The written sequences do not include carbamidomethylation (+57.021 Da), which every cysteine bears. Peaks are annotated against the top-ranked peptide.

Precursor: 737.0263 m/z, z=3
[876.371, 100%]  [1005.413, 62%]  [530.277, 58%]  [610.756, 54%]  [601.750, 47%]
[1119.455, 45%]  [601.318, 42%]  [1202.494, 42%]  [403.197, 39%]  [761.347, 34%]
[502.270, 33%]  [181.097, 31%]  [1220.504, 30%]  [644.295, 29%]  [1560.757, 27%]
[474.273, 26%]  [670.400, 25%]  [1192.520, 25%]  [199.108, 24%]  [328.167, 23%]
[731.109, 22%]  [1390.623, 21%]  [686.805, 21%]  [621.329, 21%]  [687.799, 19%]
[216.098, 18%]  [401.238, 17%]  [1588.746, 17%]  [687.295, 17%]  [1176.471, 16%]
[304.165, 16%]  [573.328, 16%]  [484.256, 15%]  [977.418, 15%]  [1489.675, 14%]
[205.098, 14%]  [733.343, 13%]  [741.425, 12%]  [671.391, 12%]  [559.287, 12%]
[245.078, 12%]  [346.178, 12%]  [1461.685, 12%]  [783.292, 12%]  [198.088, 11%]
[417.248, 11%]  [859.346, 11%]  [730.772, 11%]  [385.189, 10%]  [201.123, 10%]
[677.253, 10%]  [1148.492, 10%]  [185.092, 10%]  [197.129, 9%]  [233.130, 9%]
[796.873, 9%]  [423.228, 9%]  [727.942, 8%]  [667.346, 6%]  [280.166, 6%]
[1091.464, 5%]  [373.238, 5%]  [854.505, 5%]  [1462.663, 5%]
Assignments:
423.228,y4
621.329,y6
401.238,b3
201.123,b3++
530.277,b4
601.318,b5
761.347,b6
876.371,b7
1005.413,b8
1119.455,b9
1220.504,b10
610.756,b10++
1390.623,b12
1489.675,b13
1588.746,b14
859.346,b7-NH3
1202.494,b10-H2O
601.750,b10-H2O++
686.805,b12-H2O++
687.295,b12-NH3++
373.238,a3
977.418,a8
1091.464,a9
1192.520,a10
1461.685,a13
1560.757,a14
181.097,internal-PT-H2O
197.129,internal-VP
198.088,internal-NT-H2O
199.108,internal-PT
205.098,internal-FG
216.098,internal-NT
245.078,internal-DE
304.165,internal-FGV
328.167,internal-PTF-H2O
346.178,internal-PTF
403.197,internal-PTFG
502.270,internal-PTFGV
687.799,b12-NH3++ isotope
Candidates, best first:
1. RMIEACDENTIGVVPTFGVT [confident, 99%]
Modified residues: only the fixed ones
Calculated monoisotopic mass: 2208.0555 Da
Mass error: +0.7 ppm
Matched intensity: 76%
Backbone bonds with an ion: 12 of 19
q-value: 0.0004
Order not shown by the fragments: R1-I3, I11-G12, P15-T16, F17-T20

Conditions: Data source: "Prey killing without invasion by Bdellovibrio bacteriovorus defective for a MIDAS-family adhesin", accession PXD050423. Recorded for this sample: organism: Escherichia coli prey with Bdellovibrio bacteriovorus predator; strain: B. bacteriovorus HD100 Δbd0875 on E. coli S17-1; material: empty bdelloplasts enriched by Percoll gradient; genotype: predator deletion of bd0875 (MIDAS adhesin). Protein cleavage by trypsin. Acquisition details: instrument Q Exactive, fragmentation HCD.